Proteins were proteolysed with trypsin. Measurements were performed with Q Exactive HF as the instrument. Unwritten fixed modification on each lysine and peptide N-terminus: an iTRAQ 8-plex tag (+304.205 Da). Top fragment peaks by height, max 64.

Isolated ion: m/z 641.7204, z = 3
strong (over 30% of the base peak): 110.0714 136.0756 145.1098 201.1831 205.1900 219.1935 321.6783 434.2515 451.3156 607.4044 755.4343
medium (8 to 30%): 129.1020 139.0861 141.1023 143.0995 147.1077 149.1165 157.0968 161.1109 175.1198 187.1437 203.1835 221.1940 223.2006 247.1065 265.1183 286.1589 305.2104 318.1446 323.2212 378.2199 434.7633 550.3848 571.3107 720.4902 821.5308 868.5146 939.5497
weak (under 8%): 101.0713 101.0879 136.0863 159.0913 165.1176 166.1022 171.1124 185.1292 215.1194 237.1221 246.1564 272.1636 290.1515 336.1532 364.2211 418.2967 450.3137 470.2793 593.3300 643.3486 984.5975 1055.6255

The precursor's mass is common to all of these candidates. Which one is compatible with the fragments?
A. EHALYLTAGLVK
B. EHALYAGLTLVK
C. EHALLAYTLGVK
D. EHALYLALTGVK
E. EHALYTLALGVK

C
The matched b and y ions number 9 for A, 8 for B, 17 for C, 10 for D and 10 for E.

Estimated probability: 0.99
Marked peaks:
imm H: 110.0714
internal-GV-28: 129.1020
imm Y: 136.0756
internal-GV: 157.0968
internal-LG: 171.1124
internal-AL: 185.1292
internal-YT-28: 237.1221
internal-YT-18: 247.1065
internal-YT: 265.1183
b2^2+: 286.1589
intact tag: 305.2104
internal-AYT-18: 318.1446
b3^2+: 321.6783
internal-AYT: 336.1532
b4^2+: 378.2199
b1: 434.2515
b5^2+: 434.7633
y1: 451.3156
b6^2+: 470.2793
y2: 550.3848
b2: 571.3107
b8-18^2+: 593.3300
y3: 607.4044
y4: 720.4902
b4: 755.4343
y5: 821.5308
b5: 868.5146
b6: 939.5497
y6: 984.5975
y7: 1055.6255